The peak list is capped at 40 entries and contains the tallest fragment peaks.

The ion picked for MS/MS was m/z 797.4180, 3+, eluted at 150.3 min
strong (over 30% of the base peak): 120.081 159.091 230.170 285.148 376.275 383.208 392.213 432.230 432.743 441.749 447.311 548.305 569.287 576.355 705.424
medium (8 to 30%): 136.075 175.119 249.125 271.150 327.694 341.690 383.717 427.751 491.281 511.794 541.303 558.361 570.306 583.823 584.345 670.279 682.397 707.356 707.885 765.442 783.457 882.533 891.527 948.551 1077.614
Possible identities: {"[+229.1629]-SDHLTVVNAFEGWEEAK[+229.1629]": 0.99}
Mods: a TMT 6/10/11-plex tag on the N-terminus and a TMT 6/10/11-plex tag on K17; Molecular formula: C102[13C]8H166N24[15N]2O33; Monoisotopic mass: 2389.2320 Da; Error: +0.1 ppm; Cleavages seen: 11 of 16; Source protein: ATP-dependent DNA/RNA helicase DHX36 (Dhx36, Q8VHK9); Protein positions: 747-763; Species: Mus musculus; Residues whose order the peaks leave open: S1-D2, F10-E14
Peak assignments: 120.081 = immonium F, 159.091 = immonium W, 230.170 = intact tag, 285.148 = b3²⁺, 341.690 = b4²⁺, 376.275 = y1, 383.208 = b5-H2O²⁺, 392.213 = b5²⁺, 432.230 = b2, 432.743 = b6-H2O²⁺, 441.749 = b6²⁺, 447.311 = y2, 491.281 = b7²⁺, 548.305 = b8²⁺, 569.287 = b3, 576.355 = y3, 583.823 = b9²⁺

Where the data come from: This one is from Mus musculus. Sample details: strain: FVB; material: embryo lysate; time: embryonic day 11.5; extract: 4xS1m aptamer RNA pulldown, RNase A eluate. The sample was digested using trypsin. Setup: LTQ Orbitrap Elite, HCD.